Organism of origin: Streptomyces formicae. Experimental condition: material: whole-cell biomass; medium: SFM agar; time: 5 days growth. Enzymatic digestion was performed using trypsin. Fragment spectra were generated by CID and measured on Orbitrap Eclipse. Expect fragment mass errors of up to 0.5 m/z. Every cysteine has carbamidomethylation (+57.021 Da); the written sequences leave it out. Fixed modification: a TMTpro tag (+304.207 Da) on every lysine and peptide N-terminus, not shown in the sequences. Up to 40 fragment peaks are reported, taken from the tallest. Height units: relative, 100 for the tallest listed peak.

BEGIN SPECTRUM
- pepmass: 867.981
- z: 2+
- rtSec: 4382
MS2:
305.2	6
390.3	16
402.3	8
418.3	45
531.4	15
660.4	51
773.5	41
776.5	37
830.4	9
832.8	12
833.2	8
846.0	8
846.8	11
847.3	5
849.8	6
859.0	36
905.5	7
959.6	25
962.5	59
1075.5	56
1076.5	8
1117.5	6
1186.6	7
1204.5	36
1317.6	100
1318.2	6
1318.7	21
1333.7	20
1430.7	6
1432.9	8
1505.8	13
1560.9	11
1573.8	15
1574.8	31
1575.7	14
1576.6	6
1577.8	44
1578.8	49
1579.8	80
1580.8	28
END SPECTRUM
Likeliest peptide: ILEIGEGTSEVQR (99%)
Modified residues: only the fixed ones
Calculated mass: 1733.9484 Da
Explained intensity: 62%
Bond coverage: 10 of 12
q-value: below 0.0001
Precursor neutral mass: 1733.947 Da
Fragment ions: 1317.6 [y12] | 962.5 [y9] | 1075.5 [y10] | 660.4 [b3] | 418.3 [b1] | 773.5 [b4] | 776.5 [y7] | 859.0 [p-18^2] | 1204.5 [y11] | 959.6 [b6] | 1333.7 [b10] | 390.3 [a1] | 531.4 [b2 or y4] | 1560.9 [b12] | 830.4 [b5] | 1432.9 [b11] | 1076.5 [y10 M+1] | 402.3 [y3] | 1186.6 [y11-18] | 905.5 [y8] | 1117.5 [b8]